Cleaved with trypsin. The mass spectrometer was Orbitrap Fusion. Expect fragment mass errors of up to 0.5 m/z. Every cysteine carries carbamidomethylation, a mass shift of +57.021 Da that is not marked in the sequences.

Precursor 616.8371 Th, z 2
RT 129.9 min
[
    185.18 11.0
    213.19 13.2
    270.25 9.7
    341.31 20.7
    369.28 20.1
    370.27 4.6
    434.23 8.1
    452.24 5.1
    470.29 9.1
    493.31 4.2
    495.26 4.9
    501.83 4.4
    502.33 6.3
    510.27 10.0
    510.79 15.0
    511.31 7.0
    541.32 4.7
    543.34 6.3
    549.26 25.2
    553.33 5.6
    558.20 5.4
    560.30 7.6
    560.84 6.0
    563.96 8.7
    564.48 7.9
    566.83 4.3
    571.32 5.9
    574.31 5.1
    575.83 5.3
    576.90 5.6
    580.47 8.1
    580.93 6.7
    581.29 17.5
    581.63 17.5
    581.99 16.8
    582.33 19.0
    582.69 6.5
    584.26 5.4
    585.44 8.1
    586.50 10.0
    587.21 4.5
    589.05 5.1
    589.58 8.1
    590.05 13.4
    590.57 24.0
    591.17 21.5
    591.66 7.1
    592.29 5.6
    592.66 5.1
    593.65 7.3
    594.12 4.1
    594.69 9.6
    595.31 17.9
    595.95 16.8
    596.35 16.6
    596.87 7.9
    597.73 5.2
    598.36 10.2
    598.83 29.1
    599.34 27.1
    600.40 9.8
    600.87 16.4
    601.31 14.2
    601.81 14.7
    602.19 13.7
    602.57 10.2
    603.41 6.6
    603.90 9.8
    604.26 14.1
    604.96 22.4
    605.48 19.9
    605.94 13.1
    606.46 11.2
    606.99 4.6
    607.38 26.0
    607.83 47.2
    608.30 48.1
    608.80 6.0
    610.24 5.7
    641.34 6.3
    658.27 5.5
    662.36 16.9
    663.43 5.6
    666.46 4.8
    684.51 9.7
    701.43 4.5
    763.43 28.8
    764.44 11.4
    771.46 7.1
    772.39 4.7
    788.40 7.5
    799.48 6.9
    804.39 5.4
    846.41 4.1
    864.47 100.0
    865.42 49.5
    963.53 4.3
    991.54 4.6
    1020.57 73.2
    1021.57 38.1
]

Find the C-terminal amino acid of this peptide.
Arginine [R].

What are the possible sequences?
IVGVTTLDCVR
Confidence: 99%

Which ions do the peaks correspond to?
m/z 185.18: a2
m/z 213.19: b2
m/z 270.25: b3
m/z 341.31: a4
m/z 369.28: b4
m/z 370.27: b4 M+1
m/z 434.23: y3
m/z 452.24: b5-H2O
m/z 470.29: b5
m/z 510.79: y9 2+
m/z 543.34: a6
m/z 549.26: y4
m/z 553.33: b6-H2O
m/z 560.30: y10 2+
m/z 571.32: b6
m/z 608.30: parent-H2O 2+
m/z 662.36: y5
m/z 663.43: y5 M+1
m/z 666.46: b7-H2O
m/z 684.51: b7
m/z 763.43: y6
m/z 764.44: y6 M+1
m/z 771.46: a8
m/z 799.48: b8
m/z 846.41: y7-H2O
m/z 864.47: y7
m/z 865.42: y7 M+1
m/z 963.53: y8
m/z 1020.57: y9
m/z 1021.57: y9 M+1

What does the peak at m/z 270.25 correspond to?
m/z 270.25 corresponds to b3, i.e. the first 3 residues (IVG), charge 1+.

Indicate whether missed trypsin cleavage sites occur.
None.